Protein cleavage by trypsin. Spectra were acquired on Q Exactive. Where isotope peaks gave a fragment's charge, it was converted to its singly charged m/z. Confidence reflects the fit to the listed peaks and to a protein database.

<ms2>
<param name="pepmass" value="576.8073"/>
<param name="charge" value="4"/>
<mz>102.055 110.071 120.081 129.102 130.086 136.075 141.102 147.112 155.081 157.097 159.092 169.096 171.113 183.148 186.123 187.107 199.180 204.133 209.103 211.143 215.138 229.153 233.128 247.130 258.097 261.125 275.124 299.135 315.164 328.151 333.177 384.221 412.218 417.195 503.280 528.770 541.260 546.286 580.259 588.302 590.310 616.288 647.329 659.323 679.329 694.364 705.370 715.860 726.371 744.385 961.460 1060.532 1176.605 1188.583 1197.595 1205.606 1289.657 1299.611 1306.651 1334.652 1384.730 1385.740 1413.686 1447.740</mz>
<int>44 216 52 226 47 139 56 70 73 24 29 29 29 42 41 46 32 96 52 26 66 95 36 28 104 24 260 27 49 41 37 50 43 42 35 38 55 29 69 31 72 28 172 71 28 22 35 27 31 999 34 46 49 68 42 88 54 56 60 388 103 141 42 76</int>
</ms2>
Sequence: HHAAYVNK(cam)LNELLPGSGLEGK
Conf.: 70%
Measured neutral mass: 2303.200 Da
Labelled peaks:
y1+ +K 147.11
y2+ +G 204.13
y3+ +E 333.18
y5+ +GL 503.28
y6+ +S 590.31
y7+ +G 647.33
y8+ +P 744.39
b2+ +HH 275.12
b4+ +AA 417.20
b4++ 209.10
b5+ +Y 580.26
b6+ +V 679.33
b9++ +NK(cam)L 546.29
b10+ +N 1205.61
b11+ +E 1334.65
b12+ +L 1447.74
y1-H2O+ 129.10
y1-NH3+ 130.09
y2-H2O+ 186.12
y2-NH3+ 187.11
y3-H2O+ 315.16
y8-H2O+ 726.37
b3-H2O+ 328.15
b8-NH3+ 961.46
b10-NH3+ 1188.58
b11-NH3++ 659.32
b12-NH3++ 715.86
a2+ 247.13
a11+ 1306.65
int. PG 155.08
int. GL 171.11
int. LP-CO 183.15
int. LP 211.14
int. PGSG 299.14
int. PGSGL 412.22
int. PGSGLE 541.26
E immonium 102.06
H immonium 110.07
Y immonium 136.08